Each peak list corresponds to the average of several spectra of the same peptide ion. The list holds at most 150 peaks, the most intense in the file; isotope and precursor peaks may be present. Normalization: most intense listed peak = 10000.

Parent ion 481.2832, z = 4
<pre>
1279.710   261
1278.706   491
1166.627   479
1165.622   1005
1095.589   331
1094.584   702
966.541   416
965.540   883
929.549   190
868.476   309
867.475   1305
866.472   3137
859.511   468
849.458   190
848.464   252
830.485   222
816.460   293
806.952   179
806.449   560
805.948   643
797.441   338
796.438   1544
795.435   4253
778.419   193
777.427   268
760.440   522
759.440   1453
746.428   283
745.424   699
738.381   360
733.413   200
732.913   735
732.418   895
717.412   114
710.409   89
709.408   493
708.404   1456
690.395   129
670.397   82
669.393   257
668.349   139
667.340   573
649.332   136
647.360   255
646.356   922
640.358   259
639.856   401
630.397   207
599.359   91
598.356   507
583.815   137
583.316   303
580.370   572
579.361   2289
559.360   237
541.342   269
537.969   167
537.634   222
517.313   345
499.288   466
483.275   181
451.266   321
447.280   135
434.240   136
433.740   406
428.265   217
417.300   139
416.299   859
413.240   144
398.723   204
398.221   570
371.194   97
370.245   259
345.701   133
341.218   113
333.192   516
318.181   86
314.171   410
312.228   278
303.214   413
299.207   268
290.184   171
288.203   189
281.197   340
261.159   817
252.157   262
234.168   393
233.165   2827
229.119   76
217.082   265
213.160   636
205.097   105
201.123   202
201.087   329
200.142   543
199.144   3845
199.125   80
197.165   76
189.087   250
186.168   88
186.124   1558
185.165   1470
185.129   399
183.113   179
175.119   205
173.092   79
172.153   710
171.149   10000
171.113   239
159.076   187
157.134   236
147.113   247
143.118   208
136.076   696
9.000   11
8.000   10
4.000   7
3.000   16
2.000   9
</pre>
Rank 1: VVLFGKLAEVASEYLRK
Certainty: almost certain, 99%
Modified residues: none
Molecular formula: C90H148N22O24
Theoretical neutral mass: 1921.1037 Da
Share of listed intensity explained: 84%
Bond coverage: 14 of 16
Order not shown by the fragments: G5-K6
Marked peaks: y1 at 147.113, y2 at 303.214, y3 at 416.299, y4 at 579.361, y4++ at 290.184, y5 at 708.404, y6 at 795.435, y6++ at 398.221, y7 at 866.472, y7++ at 433.740, y8 at 965.540, y8++ at 483.275, y9 at 1094.584, y10 at 1165.622, y10++ at 583.316, y11 at 1278.706, y11++ at 639.856, y13++ at 732.418, y14++ at 805.948, y14+++ at 537.634, b2 at 199.144, b3 at 312.228, y3-NH3++ at 200.142, y5-H2O at 690.395, y5-H2O++ at 345.701, y6-H2O at 777.427, y7-H2O at 848.464, b7-H2O++ at 370.245, a2 at 171.149, int(VA-CO) at 143.118, int(LA-CO) at 157.134, int(AS) at 159.076, int(VA) at 171.113, int(AE-CO) at 173.092, int(LA) at 185.129, int(VL-CO) at 185.165, int(GK) at 186.124, int(SE-CO) at 189.087, int(AE) at 201.087, int(EV-CO) at 201.123, int(FG) at 205.097, int(VL) at 213.160, int(SE) at 217.082, int(EV) at 229.119, int(LF-CO) at 233.165, int(LF) at 261.159, int(GKL) at 299.207, int(LAE) at 314.171, int(LFG) at 318.181, int(FGK) at 333.192, int(AEVA) at 371.194, int(LAEV) at 413.240, immonium Y at 136.076, a2 M+1 at 172.153, int(VL-CO) M+1 at 186.168, int(LF-CO) M+1 at 234.168, y6++ M+1 at 398.723, y3 M+1 at 417.300, y7++ M+1 at 434.240, y14+++ M+1 at 537.969, y4 M+1 at 580.370, y10++ M+1 at 583.815, y11++ M+1 at 640.358, y5 M+1 at 709.408, y5 M+2 at 710.409, y13++ M+1 at 732.913, y13++ M+2 at 733.413, y6-H2O M+1 at 778.419, y6 M+1 at 796.438, y6 M+2 at 797.441, y14++ M+1 at 806.449, y14++ M+2 at 806.952, y7-H2O M+1 at 849.458, y7 M+1 at 867.475, y7 M+2 at 868.476, y8 M+1 at 966.541, y9 M+1 at 1095.589, y10 M+1 at 1166.627, y11 M+1 at 1279.710

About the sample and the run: Organism(s): Escherichia coli. Frag. method: HCD.